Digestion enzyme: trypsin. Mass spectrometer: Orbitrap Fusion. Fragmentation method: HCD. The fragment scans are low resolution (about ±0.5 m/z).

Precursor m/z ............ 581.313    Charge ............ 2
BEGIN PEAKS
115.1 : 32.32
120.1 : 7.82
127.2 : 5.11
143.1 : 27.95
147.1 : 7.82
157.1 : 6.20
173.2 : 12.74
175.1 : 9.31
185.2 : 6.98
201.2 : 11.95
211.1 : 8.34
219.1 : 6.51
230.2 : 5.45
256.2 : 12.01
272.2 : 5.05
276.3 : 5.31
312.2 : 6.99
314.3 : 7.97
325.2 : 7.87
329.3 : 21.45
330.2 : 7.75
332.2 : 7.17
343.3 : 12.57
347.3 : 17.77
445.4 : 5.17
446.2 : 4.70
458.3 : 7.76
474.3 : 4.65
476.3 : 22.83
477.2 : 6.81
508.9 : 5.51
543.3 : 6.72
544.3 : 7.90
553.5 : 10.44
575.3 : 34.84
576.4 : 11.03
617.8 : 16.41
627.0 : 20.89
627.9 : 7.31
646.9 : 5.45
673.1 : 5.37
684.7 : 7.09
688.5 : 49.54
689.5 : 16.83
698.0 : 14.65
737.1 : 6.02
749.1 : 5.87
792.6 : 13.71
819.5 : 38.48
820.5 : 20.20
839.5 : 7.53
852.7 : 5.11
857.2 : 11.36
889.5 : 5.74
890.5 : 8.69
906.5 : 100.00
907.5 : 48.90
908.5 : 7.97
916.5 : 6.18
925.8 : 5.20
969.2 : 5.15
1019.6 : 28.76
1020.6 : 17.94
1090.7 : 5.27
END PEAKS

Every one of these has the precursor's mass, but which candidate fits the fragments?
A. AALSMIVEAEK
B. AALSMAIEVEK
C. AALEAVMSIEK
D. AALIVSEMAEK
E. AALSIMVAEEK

(A)

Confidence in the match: very high, 99%
Ions assigned:
115.1  a2
143.1  b2
147.1  y1
256.2  b3
276.3  y2
325.2  b4-H2O
329.3  y3-H2O
343.3  b4
347.3  y3
458.3  y4-H2O
474.3  b5
476.3  y4
477.2  y4 iso1
575.3  y5
576.4  y5 iso1
688.5  y6
689.5  y6 iso1
819.5  y7
820.5  y7 iso1
889.5  y8-NH3
906.5  y8
907.5  y8 iso1
1019.6  y9
1020.6  y9 iso1
1090.7  y10